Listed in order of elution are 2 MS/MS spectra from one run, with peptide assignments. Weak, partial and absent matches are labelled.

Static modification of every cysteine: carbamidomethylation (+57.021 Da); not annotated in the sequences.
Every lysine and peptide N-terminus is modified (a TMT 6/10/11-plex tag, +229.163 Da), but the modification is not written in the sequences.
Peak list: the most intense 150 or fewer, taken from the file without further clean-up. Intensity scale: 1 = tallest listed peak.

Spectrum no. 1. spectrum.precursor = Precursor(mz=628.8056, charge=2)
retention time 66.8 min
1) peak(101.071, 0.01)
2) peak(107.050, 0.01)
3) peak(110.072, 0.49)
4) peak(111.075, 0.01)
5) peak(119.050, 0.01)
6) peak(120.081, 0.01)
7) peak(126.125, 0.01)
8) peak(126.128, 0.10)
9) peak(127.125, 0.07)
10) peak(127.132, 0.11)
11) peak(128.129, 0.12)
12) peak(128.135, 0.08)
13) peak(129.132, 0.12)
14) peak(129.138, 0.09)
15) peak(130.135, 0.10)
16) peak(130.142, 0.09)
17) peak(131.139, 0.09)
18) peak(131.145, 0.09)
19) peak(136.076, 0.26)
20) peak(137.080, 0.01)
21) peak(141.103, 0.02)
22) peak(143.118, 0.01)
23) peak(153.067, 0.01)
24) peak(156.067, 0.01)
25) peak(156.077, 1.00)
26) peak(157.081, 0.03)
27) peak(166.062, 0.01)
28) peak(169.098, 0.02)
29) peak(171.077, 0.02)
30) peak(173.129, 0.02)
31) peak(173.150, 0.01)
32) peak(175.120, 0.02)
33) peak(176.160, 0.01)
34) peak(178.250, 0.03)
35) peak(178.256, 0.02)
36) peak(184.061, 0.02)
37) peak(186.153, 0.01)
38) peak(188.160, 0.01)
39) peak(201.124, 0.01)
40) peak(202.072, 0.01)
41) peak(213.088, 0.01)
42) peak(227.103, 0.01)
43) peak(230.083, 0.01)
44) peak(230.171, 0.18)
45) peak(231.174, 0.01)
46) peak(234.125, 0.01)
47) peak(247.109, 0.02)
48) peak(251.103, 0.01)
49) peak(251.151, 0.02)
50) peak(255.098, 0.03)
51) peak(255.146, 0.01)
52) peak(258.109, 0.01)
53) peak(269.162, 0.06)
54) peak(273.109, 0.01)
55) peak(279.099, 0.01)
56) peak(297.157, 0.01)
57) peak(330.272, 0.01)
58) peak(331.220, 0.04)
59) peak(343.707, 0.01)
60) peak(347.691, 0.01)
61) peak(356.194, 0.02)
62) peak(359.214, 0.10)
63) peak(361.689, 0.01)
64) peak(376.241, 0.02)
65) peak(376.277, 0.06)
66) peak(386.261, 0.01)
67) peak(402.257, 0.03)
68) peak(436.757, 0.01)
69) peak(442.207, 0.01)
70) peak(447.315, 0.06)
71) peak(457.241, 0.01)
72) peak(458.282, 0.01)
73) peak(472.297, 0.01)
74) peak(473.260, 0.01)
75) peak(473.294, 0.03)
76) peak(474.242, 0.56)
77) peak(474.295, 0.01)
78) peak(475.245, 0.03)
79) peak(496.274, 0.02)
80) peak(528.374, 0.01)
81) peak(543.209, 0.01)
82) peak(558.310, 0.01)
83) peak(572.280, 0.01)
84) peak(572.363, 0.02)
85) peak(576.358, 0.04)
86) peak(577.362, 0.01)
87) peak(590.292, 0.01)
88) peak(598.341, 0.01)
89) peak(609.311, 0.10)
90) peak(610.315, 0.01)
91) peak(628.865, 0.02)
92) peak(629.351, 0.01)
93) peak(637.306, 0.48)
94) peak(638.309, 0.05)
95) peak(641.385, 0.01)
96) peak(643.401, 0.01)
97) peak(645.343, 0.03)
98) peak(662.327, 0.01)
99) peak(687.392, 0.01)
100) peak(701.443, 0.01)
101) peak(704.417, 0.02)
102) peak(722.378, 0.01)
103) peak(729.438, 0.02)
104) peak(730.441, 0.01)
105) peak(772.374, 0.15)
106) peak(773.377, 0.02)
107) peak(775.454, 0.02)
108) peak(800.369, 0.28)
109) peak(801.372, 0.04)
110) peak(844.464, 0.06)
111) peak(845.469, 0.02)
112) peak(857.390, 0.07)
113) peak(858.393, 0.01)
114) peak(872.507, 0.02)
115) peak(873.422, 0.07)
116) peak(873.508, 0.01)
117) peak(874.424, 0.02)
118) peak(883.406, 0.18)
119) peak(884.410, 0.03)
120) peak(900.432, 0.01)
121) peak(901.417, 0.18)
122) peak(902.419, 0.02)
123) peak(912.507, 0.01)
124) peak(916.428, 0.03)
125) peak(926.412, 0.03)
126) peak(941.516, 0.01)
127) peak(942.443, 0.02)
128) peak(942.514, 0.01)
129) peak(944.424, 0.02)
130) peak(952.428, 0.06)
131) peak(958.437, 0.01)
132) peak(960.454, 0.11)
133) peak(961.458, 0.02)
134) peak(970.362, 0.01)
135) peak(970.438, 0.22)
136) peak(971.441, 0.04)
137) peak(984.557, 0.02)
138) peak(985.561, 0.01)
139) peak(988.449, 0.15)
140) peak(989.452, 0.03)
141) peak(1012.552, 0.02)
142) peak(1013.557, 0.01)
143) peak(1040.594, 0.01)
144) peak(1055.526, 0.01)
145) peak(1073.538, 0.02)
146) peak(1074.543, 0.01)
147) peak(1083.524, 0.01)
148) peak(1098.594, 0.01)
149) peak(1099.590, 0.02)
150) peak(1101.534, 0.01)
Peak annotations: y1 +H (156.08); y2 +I (269.16); y3 +S (356.19); y4 +T (457.24); b1 +E (359.21); b2 +D (474.24); b3 +Y (637.31); b4 +Y (800.37); b5 +T (901.42); b6 +S (988.45); b7 +I (1101.53); y2-H2O (251.15); b5-H2O (883.41); b6-H2O (970.44); b7-H2O (1083.52); a1 (331.22); a3 (609.31); a4 (772.37); a5 (873.42); a6 (960.45); a7 (1073.54); int. SI-CO (173.13); int. SI (201.12); int. DY-CO (251.10); int. DY (279.10); int. DYYT (543.21); imm(H) (110.07); imm(Y) (136.08); whole tag (230.17); reporter (126.13); reporter (126.13); reporter (127.13); reporter (127.13); reporter (128.13); reporter (128.14); reporter (129.13); reporter (129.14); reporter (130.14); reporter (130.14); reporter (131.14); reporter (131.15); imm(H) isotope (111.08); imm(Y) isotope (137.08); y1 isotope (157.08); whole tag isotope (231.17); b2 isotope (475.25); a3 isotope (610.32); b3 isotope (638.31); a4 isotope (773.38); b4 isotope (801.37); a5 isotope (874.42); b5-H2O isotope (884.41); b5 isotope (902.42); a6 isotope (961.46); b6-H2O isotope (971.44); b6 isotope (989.45); a7 isotope (1074.54)
Suggested sequence: EDYYTSIH
Confidence: near certain, 99%

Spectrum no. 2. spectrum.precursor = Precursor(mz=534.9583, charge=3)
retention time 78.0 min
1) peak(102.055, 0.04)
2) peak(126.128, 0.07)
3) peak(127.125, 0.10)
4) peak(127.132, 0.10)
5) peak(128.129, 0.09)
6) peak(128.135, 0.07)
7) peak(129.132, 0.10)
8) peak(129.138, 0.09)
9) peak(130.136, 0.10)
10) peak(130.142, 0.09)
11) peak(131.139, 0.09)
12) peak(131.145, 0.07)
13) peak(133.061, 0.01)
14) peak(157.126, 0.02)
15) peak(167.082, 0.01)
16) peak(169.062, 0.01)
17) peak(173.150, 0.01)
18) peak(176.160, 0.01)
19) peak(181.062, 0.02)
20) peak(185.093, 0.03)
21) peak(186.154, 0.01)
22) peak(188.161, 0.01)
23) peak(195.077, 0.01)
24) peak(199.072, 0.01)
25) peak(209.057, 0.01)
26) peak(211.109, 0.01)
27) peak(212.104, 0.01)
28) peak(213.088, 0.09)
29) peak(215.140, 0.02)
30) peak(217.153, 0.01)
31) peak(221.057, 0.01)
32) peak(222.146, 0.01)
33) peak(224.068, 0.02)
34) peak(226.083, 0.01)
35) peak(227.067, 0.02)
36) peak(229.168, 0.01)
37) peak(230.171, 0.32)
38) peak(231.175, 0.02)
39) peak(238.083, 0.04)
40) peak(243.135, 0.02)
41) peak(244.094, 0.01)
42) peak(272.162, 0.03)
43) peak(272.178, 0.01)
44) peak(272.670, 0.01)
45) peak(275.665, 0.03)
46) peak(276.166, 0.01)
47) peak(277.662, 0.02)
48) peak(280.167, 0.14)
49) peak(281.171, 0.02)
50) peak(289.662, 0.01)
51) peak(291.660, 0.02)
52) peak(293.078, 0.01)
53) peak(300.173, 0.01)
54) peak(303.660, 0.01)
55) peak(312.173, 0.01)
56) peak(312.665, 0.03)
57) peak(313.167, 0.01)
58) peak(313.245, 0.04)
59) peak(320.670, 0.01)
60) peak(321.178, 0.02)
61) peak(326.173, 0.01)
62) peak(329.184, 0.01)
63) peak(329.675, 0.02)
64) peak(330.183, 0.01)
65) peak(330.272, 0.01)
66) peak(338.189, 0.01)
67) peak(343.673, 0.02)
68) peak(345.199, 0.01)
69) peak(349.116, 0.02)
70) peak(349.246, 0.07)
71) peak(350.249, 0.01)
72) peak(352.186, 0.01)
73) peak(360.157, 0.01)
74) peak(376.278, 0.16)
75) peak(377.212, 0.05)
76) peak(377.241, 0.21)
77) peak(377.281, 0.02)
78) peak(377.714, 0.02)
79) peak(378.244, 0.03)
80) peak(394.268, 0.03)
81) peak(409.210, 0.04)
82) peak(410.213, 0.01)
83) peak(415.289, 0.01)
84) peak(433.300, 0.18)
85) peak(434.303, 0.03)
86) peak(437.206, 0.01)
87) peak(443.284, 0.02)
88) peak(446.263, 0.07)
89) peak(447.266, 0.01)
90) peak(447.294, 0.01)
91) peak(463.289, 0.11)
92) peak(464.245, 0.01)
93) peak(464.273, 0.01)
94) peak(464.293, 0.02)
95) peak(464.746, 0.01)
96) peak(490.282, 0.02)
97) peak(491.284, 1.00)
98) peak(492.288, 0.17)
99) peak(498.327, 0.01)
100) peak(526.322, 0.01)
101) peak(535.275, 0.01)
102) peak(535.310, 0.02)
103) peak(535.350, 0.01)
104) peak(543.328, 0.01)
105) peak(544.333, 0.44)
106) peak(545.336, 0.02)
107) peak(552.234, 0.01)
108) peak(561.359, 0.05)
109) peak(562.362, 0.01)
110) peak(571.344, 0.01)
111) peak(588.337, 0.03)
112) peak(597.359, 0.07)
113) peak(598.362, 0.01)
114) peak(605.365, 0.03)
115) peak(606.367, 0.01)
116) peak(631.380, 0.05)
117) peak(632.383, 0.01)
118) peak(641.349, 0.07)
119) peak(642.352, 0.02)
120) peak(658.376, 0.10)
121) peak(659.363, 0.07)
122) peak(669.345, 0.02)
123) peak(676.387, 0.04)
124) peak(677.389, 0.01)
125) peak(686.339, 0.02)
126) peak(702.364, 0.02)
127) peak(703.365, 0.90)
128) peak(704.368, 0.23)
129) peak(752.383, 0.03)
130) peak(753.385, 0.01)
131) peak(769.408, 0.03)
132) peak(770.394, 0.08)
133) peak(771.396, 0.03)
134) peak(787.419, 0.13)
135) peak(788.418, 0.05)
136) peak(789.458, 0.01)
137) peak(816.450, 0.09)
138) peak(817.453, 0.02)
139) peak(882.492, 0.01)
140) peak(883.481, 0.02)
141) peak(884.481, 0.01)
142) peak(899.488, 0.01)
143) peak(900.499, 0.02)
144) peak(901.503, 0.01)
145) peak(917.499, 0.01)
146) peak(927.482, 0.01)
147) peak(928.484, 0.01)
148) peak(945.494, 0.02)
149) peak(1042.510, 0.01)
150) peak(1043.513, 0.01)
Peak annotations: y1 +K (376.28); y2 +G (433.30); y2++ (217.15); y3 +Q (561.36); y4 +D (676.39); y5 +E[Dehydrated] (787.42); y6 +L (900.50); b1 +F (377.24); b2 +N (491.28); b3 +P (588.34); b4 +D (703.37); b5 +L (816.45); b6 +E[Dehydrated] (927.48); b7 +D (1042.51); y2-H2O (415.29); y3-NH3 (544.33); y3-NH3++ (272.67); y4-H2O (658.38); y4-NH3 (659.36); y4-NH3++ (330.18); y5-H2O (769.41); y5-NH3 (770.39); y6-H2O (882.49); y6-NH3 (883.48); b4-NH3 (686.34); a1 (349.25); a2 (463.29); a6 (899.49); int. PD-CO (185.09); int. E[Dehydrated]D-CO (199.07); int. E[Dehydrated]D-H2O (209.06); int. NP (212.10); int. PD (213.09); int. E[Dehydrated]D (227.07); int. DQ (244.09); int. PDL (326.17); int. PDLE[Dehydrated] (437.21); int. PDLE[Dehydrated]D (552.23); whole tag (230.17); reporter (126.13); reporter (127.13); reporter (127.13); reporter (128.13); reporter (128.14); reporter (129.13); reporter (129.14); reporter (130.14); reporter (130.14); reporter (131.14); reporter (131.15); whole tag isotope (231.18); a1 isotope (350.25); y1 isotope (377.28); b1 isotope (378.24); y2 isotope (434.30); a2 isotope (464.29); b2 isotope (492.29); y3-NH3 isotope (545.34); y3 isotope (562.36); y4 isotope (677.39); b4 isotope (704.37); y5-NH3 isotope (771.40); y5 isotope (788.42); b5 isotope (817.45); y6-NH3 isotope (884.48); y6 isotope (901.50); b6 isotope (928.48); b7 isotope (1043.51)
Suggested sequence: FNPDLE[Dehydrated]DQGK
Confidence: toss-up, 45%
Not ruled out: FNPDLED[Dehydrated]QGK - toss-up, 45%

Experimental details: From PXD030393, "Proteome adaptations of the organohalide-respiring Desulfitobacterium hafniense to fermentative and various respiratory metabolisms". The sample was prepared from Desulfitobacterium hafniense DCB-2. Protease used: trypsin. Measured on Orbitrap Fusion Lumos (HCD).